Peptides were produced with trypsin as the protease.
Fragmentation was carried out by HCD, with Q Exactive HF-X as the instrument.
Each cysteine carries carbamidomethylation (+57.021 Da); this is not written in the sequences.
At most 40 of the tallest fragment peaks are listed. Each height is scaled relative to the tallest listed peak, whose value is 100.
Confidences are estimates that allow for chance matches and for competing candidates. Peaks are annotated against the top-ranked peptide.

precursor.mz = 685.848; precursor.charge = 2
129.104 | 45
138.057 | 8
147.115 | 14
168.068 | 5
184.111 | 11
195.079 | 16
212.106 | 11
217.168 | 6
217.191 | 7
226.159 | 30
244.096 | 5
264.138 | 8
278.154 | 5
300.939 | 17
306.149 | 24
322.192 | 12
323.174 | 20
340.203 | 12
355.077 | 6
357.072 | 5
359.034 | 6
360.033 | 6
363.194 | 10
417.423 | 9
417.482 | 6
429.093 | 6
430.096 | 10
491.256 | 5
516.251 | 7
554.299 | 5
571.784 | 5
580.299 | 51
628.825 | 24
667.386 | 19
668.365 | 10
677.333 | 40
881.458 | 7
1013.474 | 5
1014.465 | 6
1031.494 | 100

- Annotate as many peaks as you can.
  147.115 y1 +K, 363.194 y3 +SE, 491.256 y4 +Q, 677.333 y5 +W, 1031.494 y8 +PQE, 516.251 y8^2+, 580.299 y9^2+ +K, 628.825 y10^2+ +P, 212.106 b2 +NP, 340.203 b3 +K, 129.104 y1-H2O, 1013.474 y8-H2O, 1014.465 y8-NH3, 571.784 y9-NH3^2+, 195.079 b2-NH3, 322.192 b3-H2O, 323.174 b3-NH3, 184.111 a2, 226.159 internal PK

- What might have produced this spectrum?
  NPKPQEWQSEK - 99%

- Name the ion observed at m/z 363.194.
  The signal at m/z 363.194 is annotated y3: the last 3 residues (SEK), charge 1+.

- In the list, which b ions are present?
  b2 and b3.

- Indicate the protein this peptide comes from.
  Anaerobic ribonucleoside-triphosphate reductase-activating protein (nrdG, A0AAW9K8H6, Carnobacterium maltaromaticum), residues 3 to 13.

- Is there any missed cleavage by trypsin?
  No missed sites.